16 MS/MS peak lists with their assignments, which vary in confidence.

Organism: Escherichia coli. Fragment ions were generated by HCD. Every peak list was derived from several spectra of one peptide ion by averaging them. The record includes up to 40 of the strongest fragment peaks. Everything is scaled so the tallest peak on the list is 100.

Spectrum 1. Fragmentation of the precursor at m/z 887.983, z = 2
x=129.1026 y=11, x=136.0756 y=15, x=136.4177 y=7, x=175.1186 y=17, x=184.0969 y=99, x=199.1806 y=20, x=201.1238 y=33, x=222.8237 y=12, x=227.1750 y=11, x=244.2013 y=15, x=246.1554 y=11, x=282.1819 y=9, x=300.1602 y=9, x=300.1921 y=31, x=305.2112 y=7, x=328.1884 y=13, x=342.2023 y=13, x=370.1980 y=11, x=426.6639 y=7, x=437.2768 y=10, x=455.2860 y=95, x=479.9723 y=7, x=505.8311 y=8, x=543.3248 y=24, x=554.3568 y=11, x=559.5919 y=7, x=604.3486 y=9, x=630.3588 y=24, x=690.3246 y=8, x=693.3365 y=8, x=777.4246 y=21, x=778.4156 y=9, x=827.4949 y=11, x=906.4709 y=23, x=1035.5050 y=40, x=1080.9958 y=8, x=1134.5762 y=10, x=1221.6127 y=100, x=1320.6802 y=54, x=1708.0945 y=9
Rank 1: ILK[Succinyl]VSVEEFSPSIAR (0.99)
Order not fixed by the main ion series: P11-I13
Fragment assignments: 175.1186 (y1), 199.1806 (a2), 201.1238 (SI internal), 227.1750 (b2), 246.1554 (y2), 300.1921 (K[Succinyl]V-CO internal), 328.1884 (K[Succinyl]V internal), 342.2023 (LK[Succinyl] internal), 437.2768 (b3-H2O), 455.2860 (b3), 543.3248 (y5), 554.3568 (b4), 630.3588 (y6), 777.4246 (y7), 778.4156 (y7+i), 906.4709 (y8), 1035.5050 (y9), 1134.5762 (y10), 1221.6127 (y11), 1320.6802 (y12)

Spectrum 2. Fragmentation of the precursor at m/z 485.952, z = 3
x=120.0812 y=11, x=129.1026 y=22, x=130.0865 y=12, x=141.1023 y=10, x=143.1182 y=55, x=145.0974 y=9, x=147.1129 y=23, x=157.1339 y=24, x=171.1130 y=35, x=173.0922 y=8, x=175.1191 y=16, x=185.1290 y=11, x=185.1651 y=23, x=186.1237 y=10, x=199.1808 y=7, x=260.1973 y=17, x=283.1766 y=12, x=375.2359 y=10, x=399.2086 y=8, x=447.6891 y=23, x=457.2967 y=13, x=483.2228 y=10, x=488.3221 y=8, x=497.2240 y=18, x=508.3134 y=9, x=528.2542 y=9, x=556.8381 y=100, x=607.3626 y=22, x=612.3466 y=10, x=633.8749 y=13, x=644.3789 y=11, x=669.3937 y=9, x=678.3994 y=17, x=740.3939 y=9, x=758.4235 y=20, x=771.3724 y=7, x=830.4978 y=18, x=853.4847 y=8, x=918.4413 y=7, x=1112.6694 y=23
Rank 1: VAATPK[Carboxymethyl]TVEQLLK (0.90)
Organism: Escherichia coli
Order not fixed by the main ion series: V1-A2, A3-K6, T7-L11
Fragment assignments: 129.1026 (y1-H2O), 130.0865 (y1-NH3), 143.1182 (a2), 147.1129 (y1), 171.1130 (b2), 260.1973 (y2), 830.4978 (y7)

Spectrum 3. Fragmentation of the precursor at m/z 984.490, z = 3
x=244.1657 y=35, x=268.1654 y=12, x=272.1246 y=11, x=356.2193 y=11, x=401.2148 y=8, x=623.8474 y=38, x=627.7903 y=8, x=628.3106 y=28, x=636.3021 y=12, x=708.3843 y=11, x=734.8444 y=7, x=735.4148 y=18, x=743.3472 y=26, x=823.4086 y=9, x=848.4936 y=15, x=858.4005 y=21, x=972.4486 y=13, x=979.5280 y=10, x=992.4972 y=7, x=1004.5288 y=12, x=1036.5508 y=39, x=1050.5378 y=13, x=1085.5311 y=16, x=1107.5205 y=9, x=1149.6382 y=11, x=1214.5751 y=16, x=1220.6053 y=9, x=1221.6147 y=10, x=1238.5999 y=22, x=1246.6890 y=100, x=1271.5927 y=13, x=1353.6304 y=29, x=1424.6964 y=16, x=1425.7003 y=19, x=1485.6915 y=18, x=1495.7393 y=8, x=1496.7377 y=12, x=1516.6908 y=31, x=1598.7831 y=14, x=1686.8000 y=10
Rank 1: NSVETM[Oxidation]M[Carbamyl]LNLEGVDIPLGMISQYLPK (0.90)
Order not fixed by the main ion series: N1-I15, I20-L24, P25-K26
Fragment assignments: 244.1657 (y2), 268.1654 (PLG internal), 272.1246 (GVD internal), 623.8474 (y11(2+)), 848.4936 (y7), 979.5280 (y8), 1036.5508 (y9), 1149.6382 (y10), 1246.6890 (y11)

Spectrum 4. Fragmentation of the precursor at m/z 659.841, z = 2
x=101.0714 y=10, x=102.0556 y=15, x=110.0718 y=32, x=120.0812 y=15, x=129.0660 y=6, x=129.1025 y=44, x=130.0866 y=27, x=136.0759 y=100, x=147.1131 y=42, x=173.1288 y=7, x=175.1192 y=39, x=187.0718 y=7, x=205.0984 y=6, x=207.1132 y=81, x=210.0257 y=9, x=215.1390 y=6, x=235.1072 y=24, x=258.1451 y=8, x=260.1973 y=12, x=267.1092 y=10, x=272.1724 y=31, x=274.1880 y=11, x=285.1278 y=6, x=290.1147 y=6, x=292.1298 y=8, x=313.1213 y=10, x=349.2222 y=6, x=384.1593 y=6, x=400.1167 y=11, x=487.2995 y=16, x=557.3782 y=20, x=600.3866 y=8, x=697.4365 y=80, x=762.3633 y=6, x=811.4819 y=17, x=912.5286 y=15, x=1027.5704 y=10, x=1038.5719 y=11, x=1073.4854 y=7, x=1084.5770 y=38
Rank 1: AYGS[Formyl]TNPINVVR (0.98)
Organism: Escherichia coli
Order not fixed by the main ion series: A1-Y2, N9-V10
Fragment assignments: 136.0759 (immonium Y), 175.1192 (y1), 207.1132 (a2), 235.1072 (b2), 274.1880 (y2), 292.1298 (b3), 349.2222 (y6(2+)), 487.2995 (y4), 600.3866 (y5), 697.4365 (y6), 811.4819 (y7), 912.5286 (y8), 1084.5770 (y10)

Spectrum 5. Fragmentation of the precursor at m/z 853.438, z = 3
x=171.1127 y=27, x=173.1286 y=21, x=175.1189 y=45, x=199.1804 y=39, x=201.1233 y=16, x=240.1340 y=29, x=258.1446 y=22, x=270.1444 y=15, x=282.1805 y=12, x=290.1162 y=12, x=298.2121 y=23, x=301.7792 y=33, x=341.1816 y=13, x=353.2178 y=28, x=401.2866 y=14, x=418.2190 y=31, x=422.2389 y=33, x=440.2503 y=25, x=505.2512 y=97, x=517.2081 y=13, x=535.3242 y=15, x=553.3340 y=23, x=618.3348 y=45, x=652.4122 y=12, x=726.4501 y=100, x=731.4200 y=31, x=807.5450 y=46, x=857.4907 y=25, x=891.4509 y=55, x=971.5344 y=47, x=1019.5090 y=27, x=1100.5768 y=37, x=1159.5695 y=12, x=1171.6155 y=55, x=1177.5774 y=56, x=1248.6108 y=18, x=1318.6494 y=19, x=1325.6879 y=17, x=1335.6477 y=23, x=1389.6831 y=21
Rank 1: INLH[Phospho]TQRLIAM[Oxidation]AENMPIDILR (0.90)
Organism: Escherichia coli
Order not fixed by the main ion series: I1-I9, P16-D18
Fragment assignments: 175.1189 (y1), 290.1162 (AM[Oxidation]A internal), 298.2121 (LIA internal), 401.2866 (y3), 726.4501 (y6), 857.4907 (y7), 971.5344 (y8), 1100.5768 (y9), 1171.6155 (y10), 1318.6494 (y11), 1325.6879 (y12-CH4SO), 1389.6831 (y12)

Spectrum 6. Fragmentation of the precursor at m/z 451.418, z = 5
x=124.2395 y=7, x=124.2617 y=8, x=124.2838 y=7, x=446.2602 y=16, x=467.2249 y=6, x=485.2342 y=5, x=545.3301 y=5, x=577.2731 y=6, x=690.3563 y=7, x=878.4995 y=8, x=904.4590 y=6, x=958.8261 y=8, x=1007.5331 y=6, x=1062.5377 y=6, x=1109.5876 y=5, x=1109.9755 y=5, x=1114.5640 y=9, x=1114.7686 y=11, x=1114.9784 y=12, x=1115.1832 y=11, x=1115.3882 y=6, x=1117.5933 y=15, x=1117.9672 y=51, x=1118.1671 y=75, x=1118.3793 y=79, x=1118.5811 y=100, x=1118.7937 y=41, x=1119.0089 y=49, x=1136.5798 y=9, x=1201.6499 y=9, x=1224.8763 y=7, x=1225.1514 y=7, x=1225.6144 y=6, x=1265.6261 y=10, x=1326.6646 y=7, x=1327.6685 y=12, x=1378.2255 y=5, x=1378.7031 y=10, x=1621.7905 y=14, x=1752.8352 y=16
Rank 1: EGNALM[Oxidation]QDLEEEGYLVGLEK (0.99)
Organism: Escherichia coli
Order not fixed by the main ion series: E1-L5, Q7-D8, G13-L15, G17-K20
Fragment assignments: 446.2602 (y4), 467.2249 (b5-H2O), 485.2342 (b5), 545.3301 (y5), 878.4995 (y8), 1007.5331 (y9), 1118.5811 (y10-H2O), 1136.5798 (y10), 1265.6261 (y11), 1378.7031 (y12), 1621.7905 (y14)

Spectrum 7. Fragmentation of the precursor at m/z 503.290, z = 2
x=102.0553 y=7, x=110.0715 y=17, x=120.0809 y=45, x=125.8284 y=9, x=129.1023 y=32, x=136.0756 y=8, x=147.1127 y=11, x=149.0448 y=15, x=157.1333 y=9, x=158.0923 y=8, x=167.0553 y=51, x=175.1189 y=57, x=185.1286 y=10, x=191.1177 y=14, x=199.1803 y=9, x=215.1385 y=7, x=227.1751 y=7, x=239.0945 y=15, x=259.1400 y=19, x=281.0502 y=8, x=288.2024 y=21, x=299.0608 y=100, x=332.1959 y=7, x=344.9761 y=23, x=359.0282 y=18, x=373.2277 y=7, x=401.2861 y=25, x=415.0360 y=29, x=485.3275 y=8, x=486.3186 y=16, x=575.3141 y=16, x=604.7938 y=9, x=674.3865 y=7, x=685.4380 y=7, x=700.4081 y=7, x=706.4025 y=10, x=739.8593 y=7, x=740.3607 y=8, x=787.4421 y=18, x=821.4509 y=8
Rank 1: IAFVGSVGAGK (0.99)
Organism: Escherichia coli
Order not fixed by the main ion series: I1-A2, V4-S6, G8-G10
Fragment assignments: 120.0809 (immonium F), 129.1023 (y1-H2O), 147.1127 (y1), 157.1333 (a2), 185.1286 (b2), 332.1959 (b3), 575.3141 (b6), 674.3865 (b7), 821.4509 (y9)

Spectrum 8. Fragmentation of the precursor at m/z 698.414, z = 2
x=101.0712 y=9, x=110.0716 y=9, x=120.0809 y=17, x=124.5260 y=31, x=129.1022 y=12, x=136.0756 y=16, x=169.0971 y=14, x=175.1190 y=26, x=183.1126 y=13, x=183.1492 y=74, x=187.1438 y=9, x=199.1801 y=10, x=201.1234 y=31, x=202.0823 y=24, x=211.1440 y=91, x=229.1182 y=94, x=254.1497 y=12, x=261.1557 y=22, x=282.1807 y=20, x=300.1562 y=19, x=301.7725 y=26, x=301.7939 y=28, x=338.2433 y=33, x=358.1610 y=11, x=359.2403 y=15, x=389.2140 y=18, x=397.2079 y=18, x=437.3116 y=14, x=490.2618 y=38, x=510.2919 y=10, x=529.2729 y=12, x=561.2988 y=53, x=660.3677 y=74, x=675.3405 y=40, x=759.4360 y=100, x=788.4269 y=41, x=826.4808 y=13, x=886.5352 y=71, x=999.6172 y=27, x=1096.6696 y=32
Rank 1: LDAPLI[Methyl]VVATQGGK (0.99)
Organism: Escherichia coli
Order not fixed by the main ion series: L1-D2, G12-K14
Fragment assignments: 101.0712 (immonium Q), 129.1022 (y1-H2O), 169.0971 (AP internal), 183.1492 (PL-CO internal), 201.1234 (a2), 211.1440 (PL internal), 229.1182 (b2), 261.1557 (y3), 282.1807 (APL internal), 300.1562 (b3), 338.2433 (PLI[Methyl] internal), 389.2140 (y4), 397.2079 (b4), 437.3116 (PLI[Methyl]V internal), 490.2618 (y5), 510.2919 (b5), 561.2988 (y6), 660.3677 (y7), 759.4360 (y8), 886.5352 (y9), 999.6172 (y10), 1096.6696 (y11)

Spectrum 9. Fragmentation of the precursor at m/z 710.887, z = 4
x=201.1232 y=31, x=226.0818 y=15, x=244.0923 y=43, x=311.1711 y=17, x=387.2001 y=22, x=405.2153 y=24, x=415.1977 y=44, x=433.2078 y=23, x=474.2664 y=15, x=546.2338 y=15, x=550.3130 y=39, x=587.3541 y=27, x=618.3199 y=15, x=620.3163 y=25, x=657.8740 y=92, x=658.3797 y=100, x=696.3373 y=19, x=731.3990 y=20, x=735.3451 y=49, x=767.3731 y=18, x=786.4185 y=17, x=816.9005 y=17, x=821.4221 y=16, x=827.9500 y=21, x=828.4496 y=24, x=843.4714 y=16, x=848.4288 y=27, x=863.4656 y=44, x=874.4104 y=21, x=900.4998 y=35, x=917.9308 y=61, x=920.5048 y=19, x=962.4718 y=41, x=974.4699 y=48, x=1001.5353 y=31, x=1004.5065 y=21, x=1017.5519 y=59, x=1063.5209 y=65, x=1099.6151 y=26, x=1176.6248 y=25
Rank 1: LLHGESKK[Carboxymethyl]GYINSLGALTGGQALQQAK (0.90)
Organism: Escherichia coli
Order not fixed by the main ion series: L1-E5, S6-G15, A16-L17, G20-Q21, Q24-K27
Fragment assignments: 201.1232 (y2-NH3), 474.2664 (y4), 550.3130 (b5), 587.3541 (y5), 658.3797 (y6), 828.4496 (b15(2+)), 843.4714 (y8), 900.4998 (y9), 920.5048 (b17(2+)), 1001.5353 (y10)

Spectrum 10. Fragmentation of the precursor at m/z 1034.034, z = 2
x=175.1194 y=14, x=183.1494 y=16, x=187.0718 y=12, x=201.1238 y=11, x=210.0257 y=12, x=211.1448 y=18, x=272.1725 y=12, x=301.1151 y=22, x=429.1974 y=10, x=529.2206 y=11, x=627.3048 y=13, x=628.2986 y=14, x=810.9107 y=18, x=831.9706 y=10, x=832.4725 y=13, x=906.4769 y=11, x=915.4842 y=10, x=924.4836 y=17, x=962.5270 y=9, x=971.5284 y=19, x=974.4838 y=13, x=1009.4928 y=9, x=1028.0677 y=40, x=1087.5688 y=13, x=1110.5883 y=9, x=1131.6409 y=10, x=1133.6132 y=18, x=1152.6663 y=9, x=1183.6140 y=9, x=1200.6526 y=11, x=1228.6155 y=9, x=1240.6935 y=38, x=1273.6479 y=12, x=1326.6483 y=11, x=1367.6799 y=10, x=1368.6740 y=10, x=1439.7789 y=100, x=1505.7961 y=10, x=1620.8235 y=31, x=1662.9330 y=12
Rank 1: ANDIDVPAALIDS[Formyl]EIDVLR (0.90)
Organism: Escherichia coli
Order not fixed by the main ion series: A1-D3, I4-V6, P7-A9, D12-L18
Fragment assignments: 175.1194 (y1), 301.1151 (b3), 628.2986 (b6), 974.4838 (y8), 1087.5688 (y9), 1200.6526 (y10), 1439.7789 (y13)

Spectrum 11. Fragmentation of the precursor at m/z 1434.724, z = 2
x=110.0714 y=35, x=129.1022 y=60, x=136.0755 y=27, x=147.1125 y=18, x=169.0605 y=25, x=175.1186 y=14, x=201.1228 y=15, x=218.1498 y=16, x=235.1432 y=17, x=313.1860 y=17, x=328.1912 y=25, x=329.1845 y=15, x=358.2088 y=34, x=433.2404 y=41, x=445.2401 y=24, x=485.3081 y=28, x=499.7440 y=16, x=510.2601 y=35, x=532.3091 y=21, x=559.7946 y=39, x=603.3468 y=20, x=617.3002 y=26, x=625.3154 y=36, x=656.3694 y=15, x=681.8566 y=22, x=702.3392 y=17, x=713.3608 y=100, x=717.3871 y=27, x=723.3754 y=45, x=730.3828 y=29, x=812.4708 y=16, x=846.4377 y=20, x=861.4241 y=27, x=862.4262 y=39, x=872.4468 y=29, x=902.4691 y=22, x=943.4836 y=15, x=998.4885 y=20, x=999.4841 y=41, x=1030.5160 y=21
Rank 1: KLDVEAPHEVM[Oxidation]LTIDASTGQNAVSQAK (0.90)
Organism: Escherichia coli
Order not fixed by the main ion series: K1-T18, G19-Q20, S24-Q25
Fragment assignments: 110.0714 (immonium H), 129.1022 (y1-H2O), 147.1125 (y1), 201.1228 (y2-NH3), 218.1498 (y2), 328.1912 (LDV internal), 329.1845 (y3-NH3), 433.2404 (y4), 532.3091 (y5), 603.3468 (y6), 717.3871 (y7), 902.4691 (y9)

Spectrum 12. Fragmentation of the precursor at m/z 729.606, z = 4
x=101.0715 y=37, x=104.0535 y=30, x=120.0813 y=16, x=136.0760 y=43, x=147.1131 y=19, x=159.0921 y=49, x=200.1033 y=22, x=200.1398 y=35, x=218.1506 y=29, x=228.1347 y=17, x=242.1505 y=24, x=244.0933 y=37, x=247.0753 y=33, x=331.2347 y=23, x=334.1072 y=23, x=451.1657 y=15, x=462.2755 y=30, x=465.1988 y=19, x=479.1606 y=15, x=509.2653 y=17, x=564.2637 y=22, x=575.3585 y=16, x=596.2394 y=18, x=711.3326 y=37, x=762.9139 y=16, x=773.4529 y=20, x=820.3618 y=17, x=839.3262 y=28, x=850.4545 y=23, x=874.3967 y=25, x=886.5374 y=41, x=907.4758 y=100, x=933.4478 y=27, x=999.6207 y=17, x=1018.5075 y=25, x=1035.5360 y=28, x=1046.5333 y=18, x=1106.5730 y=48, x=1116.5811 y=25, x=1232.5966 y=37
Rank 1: ATGDIATVHHLPPTLMAQ[Deamidated]WYFGDASSK (0.60); anything else (0.40)
Fragment assignments: 104.0535 (immonium M), 120.0813 (immonium F), 136.0760 (immonium Y), 147.1131 (y1), 159.0921 (immonium W), 244.0933 (GDA internal), 564.2637 (y6), 711.3326 (y7), 762.9139 (b15(2+)), 874.3967 (y8), 1116.5811 (b11)

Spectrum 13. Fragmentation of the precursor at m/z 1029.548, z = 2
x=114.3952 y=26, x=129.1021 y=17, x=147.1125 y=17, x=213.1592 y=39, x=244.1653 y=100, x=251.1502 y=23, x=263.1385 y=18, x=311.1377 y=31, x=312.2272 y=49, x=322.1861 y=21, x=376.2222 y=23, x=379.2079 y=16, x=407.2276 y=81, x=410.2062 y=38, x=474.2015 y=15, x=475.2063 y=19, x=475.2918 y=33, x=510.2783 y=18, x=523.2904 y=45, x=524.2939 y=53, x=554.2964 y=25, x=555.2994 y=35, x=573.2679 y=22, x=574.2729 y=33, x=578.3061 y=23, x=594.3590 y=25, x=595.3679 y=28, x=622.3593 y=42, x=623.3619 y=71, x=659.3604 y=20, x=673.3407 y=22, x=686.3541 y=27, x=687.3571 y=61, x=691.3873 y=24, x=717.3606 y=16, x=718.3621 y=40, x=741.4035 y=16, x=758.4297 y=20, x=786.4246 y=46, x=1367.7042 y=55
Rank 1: LHQQALPDGAHILINDFR (0.90)
Organism: Escherichia coli
Order not fixed by the main ion series: L1-H2, Q4-A5, P7-D16, F17-R18
Fragment assignments: 251.1502 (b2), 322.1861 (y2), 379.2079 (b3), 578.3061 (b5), 691.3873 (b6), 1367.7042 (y12)

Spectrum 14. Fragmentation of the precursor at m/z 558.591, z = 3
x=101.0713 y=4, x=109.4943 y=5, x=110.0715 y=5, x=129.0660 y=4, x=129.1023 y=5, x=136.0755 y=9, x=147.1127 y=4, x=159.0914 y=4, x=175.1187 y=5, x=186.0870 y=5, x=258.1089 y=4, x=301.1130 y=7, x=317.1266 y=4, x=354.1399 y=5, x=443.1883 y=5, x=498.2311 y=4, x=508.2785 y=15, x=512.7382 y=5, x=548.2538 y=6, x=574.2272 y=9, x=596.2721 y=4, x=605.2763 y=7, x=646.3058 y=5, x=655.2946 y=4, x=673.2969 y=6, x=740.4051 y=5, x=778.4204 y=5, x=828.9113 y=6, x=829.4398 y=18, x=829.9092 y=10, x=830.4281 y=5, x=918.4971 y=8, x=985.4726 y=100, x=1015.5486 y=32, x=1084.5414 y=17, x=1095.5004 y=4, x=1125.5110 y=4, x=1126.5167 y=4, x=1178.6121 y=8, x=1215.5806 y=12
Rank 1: AADGQM[Oxidation]VPFSAFSSSR (0.90)
Organism: Escherichia coli
Order not fixed by the main ion series: A1-D3, G4-Q5, P8-S15
Fragment assignments: 101.0713 (immonium Q), 175.1187 (y1), 258.1089 (b3), 301.1130 (DGQ internal), 443.1883 (b5), 985.4726 (y9), 1084.5414 (y10)

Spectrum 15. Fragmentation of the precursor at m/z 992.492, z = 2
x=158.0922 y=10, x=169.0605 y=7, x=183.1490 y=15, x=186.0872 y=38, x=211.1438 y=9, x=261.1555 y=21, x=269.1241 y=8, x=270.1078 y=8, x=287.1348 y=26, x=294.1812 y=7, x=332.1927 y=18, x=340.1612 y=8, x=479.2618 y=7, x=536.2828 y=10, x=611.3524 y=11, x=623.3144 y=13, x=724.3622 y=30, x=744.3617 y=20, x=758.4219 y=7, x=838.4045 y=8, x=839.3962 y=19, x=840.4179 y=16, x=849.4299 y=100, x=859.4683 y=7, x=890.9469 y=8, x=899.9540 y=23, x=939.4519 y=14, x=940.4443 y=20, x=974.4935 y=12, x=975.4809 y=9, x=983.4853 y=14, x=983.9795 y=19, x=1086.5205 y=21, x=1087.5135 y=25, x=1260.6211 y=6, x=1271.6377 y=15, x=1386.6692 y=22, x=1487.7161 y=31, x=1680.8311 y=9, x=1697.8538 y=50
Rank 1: NATPITNK[Carboxymethyl]FTNTSGFANK (0.99)
Organism: Escherichia coli
Order not fixed by the main ion series: N1-A2, P4-I5, N7-K8, N17-K18
Fragment assignments: 158.0922 (a2), 169.0605 (b2-NH3), 183.1490 (PI-CO internal), 186.0872 (b2), 211.1438 (PI internal), 261.1555 (y2), 269.1241 (b3-H2O), 270.1078 (b3-NH3), 287.1348 (b3), 332.1927 (y3), 479.2618 (y4), 536.2828 (y5), 623.3144 (y6), 724.3622 (y7), 744.3617 (y13(2+)), 838.4045 (y8), 840.4179 (y15-H2O(2+)), 849.4299 (y15(2+)), 890.9469 (y16-H2O(2+)), 899.9540 (y16(2+)), 939.4519 (y9), 983.4853 (precursor-H2O(2+)), 983.9795 (precursor-NH3(2+)), 1086.5205 (y10), 1087.5135 (y10+i), 1260.6211 (b11), 1386.6692 (y12), 1487.7161 (y13), 1680.8311 (y15-NH3), 1697.8538 (y15)

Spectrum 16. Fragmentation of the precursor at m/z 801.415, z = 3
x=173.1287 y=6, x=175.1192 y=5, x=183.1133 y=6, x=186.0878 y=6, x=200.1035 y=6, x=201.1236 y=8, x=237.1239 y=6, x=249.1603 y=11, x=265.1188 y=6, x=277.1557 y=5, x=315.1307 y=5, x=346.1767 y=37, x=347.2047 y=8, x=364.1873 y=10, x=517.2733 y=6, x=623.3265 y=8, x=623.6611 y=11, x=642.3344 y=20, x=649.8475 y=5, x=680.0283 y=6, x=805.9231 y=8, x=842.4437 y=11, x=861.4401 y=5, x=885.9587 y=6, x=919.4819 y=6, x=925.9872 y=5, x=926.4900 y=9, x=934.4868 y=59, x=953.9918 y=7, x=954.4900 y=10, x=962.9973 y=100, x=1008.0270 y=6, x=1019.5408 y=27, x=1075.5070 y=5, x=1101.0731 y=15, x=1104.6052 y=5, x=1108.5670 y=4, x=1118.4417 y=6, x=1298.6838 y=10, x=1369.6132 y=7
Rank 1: VTYLGPSGSQIGHK[Carboxymethyl]ESIKDTAR (0.60); anything else (0.40)
Fragment assignments: 173.1287 (a2), 175.1192 (y1), 183.1133 (b2-H2O), 201.1236 (b2), 346.1767 (b3-H2O), 347.2047 (y3), 364.1873 (b3), 919.4819 (y8), 954.4900 (y18-H2O(2+))